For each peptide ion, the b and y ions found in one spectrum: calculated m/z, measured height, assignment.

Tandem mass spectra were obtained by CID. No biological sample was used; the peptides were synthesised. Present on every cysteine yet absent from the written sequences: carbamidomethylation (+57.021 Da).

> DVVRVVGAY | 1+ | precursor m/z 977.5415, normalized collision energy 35
314.171 Th, 2 b3
409.208 Th, 2 y4
470.272 Th, 13 b4
508.277 Th, 1 y5
569.341 Th, 4 b5
664.378 Th, 5 y6
668.409 Th, 4 b6
725.430 Th, 5 b7
763.446 Th, 6 y7
796.468 Th, 18 b8
862.515 Th, 100 y8

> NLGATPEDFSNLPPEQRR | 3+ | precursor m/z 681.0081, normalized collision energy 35
228.134 Th, 6 b2
285.156 Th, 3 b3
356.193 Th, 3 b4
457.241 Th, 3 b5
622.331 Th, 2 y10²⁺
792.892 Th, 29 y13²⁺
843.416 Th, 25 y14²⁺
878.934 Th, 12 y15²⁺
907.445 Th, 100 y16²⁺
1009.554 Th, 2 y8

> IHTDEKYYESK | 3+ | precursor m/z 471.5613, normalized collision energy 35
147.113 Th, 3 y1
234.145 Th, 72 y2
251.150 Th, 62 b2
345.161 Th, 22 y5²⁺
352.198 Th, 9 b3
362.685 Th, 7 b6²⁺
363.187 Th, 12 y3
409.208 Th, 12 y6²⁺
444.217 Th, 19 b7²⁺
467.225 Th, 3 b4
473.729 Th, 9 y7²⁺
525.748 Th, 9 b8²⁺
526.251 Th, 29 y4
531.243 Th, 12 y8²⁺
581.767 Th, 100 y9²⁺
590.269 Th, 60 b9²⁺
596.267 Th, 14 b5
633.786 Th, 19 b10²⁺
650.296 Th, 31 y10²⁺
689.314 Th, 41 y5
724.362 Th, 9 b6

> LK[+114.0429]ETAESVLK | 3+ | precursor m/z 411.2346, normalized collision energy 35
147.113 Th, 11 y1
223.652 Th, 7 y4²⁺
243.140 Th, 6 b3²⁺
260.197 Th, 15 y2
288.174 Th, 15 y5²⁺
293.663 Th, 14 b4²⁺
323.692 Th, 10 y6²⁺
329.182 Th, 65 b5²⁺
356.229 Th, 9 b2
359.265 Th, 12 y3
374.216 Th, 6 y7²⁺
393.703 Th, 44 b6²⁺
437.219 Th, 8 b7²⁺
438.737 Th, 5 y8²⁺
446.297 Th, 71 y4
485.272 Th, 10 b3
486.753 Th, 7 b8²⁺
543.295 Th, 10 b9²⁺
559.806 Th, 15 y9²⁺
575.340 Th, 100 y5
586.320 Th, 12 b4
646.377 Th, 11 y6
657.357 Th, 24 b5
747.425 Th, 2 y7
786.399 Th, 3 b6

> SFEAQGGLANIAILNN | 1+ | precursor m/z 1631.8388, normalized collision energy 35
563.246 Th, 3 b5
677.289 Th, 2 b7
771.436 Th, 12 y7
790.373 Th, 1 b8
842.473 Th, 5 y8
861.410 Th, 6 b9
975.453 Th, 13 b10
1012.579 Th, 3 y10
1069.600 Th, 8 y11
1088.537 Th, 94 b11
1159.574 Th, 53 b12
1268.696 Th, 2 y13
1272.658 Th, 86 b13
1385.742 Th, 100 b14
1499.785 Th, 8 b15

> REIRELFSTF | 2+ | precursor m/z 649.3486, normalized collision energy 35
267.134 Th, 34 y2
286.151 Th, 37 b2
342.693 Th, 38 b5²⁺
354.166 Th, 5 y3
399.235 Th, 24 b3
450.235 Th, 13 y7²⁺
472.769 Th, 54 b7²⁺
501.234 Th, 10 y4
506.777 Th, 3 y8²⁺
516.285 Th, 38 b8²⁺
555.336 Th, 30 b4
566.809 Th, 100 b9²⁺
571.298 Th, 6 y9²⁺
614.318 Th, 8 y5
684.379 Th, 8 b5
743.361 Th, 6 y6
797.463 Th, 3 b6
899.462 Th, 27 y7
944.531 Th, 6 b7
1012.546 Th, 75 y8
1031.563 Th, 4 b8
1132.611 Th, 8 b9
1141.589 Th, 41 y9